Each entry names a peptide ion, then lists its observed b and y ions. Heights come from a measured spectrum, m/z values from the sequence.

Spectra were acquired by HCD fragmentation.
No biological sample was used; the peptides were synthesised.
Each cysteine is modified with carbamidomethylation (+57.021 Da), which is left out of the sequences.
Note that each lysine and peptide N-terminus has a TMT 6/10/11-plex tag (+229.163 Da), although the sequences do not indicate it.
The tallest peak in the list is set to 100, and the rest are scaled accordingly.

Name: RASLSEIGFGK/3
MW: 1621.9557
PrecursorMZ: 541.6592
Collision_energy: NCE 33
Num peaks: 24
193.64 1 b1++
272.67 2 b3++
290.69 10 y3++
319.20 1 y4++
329.22 1 b4++
372.73 7 b5++
375.74 2 y5++
376.28 11 y1
433.30 77 y2
437.25 100 b6++
493.80 49 b7++
522.31 54 b8++
580.37 29 y3
595.84 17 b9++
624.35 4 b10++
637.39 87 y4
657.42 2 b4
744.46 2 b5
750.47 11 y5
873.50 20 b6
879.51 2 y6
966.55 1 y7
986.58 4 b7
1043.60 8 b8

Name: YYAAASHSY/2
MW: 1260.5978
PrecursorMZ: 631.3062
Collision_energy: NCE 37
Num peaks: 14
182.08 11 y1
269.11 12 y2
393.23 36 b1
406.17 18 y3
493.20 4 y4
497.25 12 b7++
540.77 24 b8++
556.30 37 b2
564.24 2 y5
627.33 63 b3
635.28 1 y6
698.37 99 b4
769.41 99 b5
856.44 100 b6

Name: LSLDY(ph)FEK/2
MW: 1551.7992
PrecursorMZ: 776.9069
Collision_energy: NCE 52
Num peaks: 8
343.25 100 b1
376.28 47 y1
430.29 73 b2
505.32 15 y2
543.37 11 b3
652.39 7 y3
658.40 66 b4
901.43 2 b5

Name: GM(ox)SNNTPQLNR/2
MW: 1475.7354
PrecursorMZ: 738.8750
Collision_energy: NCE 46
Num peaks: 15
175.12 100 y1
287.19 57 b1
289.16 18 y2
402.25 20 y3
434.23 8 b2
521.26 1 b3
530.30 6 y4
627.36 92 y5
635.30 7 b4
728.40 15 y6
749.34 10 b5
842.45 8 y7
850.39 5 b6
956.49 46 y8
1043.52 25 y9

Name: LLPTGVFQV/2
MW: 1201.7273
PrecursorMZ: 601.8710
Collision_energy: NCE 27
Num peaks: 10
246.14 20 y2
343.25 3 b1
393.21 14 y3
456.34 17 b2
654.44 5 b4
711.46 36 b5
747.40 2 y7
810.53 100 b6
957.60 32 b7
1085.66 2 b8